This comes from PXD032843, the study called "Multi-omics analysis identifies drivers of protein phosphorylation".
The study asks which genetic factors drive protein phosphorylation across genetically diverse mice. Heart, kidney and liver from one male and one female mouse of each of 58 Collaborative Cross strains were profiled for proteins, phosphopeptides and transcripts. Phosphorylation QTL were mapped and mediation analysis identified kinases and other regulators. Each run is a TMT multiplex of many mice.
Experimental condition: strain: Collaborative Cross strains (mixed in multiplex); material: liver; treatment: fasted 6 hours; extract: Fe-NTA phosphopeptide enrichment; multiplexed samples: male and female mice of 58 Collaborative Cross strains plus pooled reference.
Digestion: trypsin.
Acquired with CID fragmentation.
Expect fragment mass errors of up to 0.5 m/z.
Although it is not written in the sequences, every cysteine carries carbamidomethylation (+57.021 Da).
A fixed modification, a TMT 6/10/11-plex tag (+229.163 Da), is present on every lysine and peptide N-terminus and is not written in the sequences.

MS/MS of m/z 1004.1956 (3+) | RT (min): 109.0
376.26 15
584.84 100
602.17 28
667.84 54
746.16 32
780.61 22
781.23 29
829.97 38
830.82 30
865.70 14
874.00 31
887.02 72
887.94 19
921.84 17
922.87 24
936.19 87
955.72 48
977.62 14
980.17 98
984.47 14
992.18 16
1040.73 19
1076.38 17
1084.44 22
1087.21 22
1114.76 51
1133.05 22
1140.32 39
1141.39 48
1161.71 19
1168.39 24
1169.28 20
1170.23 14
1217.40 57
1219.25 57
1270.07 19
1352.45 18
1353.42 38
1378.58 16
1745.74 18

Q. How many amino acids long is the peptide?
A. Residue count: 23.

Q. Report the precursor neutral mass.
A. The value is 3009.565 Da, the product of (m/z − 1.00728) and 3.

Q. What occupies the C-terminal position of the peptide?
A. K, that is, lysine.

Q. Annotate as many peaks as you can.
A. 376.26 = y1 | 602.17 = y3 | 746.16 = y5 | 1140.32 = y9 | 1352.45 = y11 | 1745.74 = y14 | 921.84 = y15²⁺ | 1270.07 = y21²⁺ | 1168.39 = b8 | 584.84 = b8²⁺ | 829.97 = b12²⁺ | 936.19 = b14²⁺ | 1076.38 = b17²⁺ | 1133.05 = b18²⁺ | 1161.71 = b19²⁺ | 887.02 = b14-H3PO4²⁺ | 922.87 = b15-H3PO4²⁺ | 1084.44 = b18-H3PO4²⁺ | 667.84 = b10-H3PO4²⁺ or y11-H2O²⁺ | 780.61 = b12-H3PO4²⁺ or y13-H2O²⁺ | 1169.28 = b8 isotope

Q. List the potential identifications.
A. LEQTPVRDPS[Phospho]PEPDAPLLGSPEK
Assignment confidence: 0.95

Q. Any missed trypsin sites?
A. Missed cleavages: 1; C-terminal to R7.